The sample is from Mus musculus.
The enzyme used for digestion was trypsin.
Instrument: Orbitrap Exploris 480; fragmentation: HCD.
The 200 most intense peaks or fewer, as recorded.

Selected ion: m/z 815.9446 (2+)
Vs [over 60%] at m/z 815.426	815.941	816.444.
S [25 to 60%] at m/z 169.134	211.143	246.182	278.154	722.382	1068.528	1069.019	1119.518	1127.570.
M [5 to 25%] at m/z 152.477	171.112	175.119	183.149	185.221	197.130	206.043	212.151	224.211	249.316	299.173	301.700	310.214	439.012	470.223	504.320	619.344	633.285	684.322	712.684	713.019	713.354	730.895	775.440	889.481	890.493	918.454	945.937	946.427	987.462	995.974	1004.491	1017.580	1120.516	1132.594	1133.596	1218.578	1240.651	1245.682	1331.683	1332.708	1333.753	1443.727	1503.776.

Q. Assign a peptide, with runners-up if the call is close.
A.
1) AVQSLDKNGVDLLMK	99%

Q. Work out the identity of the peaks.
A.
ion	m/z
y2	278.15
y4	504.32
y5	619.34
y7	775.44
y8	889.48
y9	1017.58
y10	1132.59
y11	1245.68
y12	1332.71
y13 2+	730.90
b2	171.11
b3	299.17
b11	1127.57
b12	1240.65
y13-NH3	1443.73
y13-NH3 2+	722.38
precursor 2+	815.94
precursor 2+ 13C	816.44
y10 13C	1133.60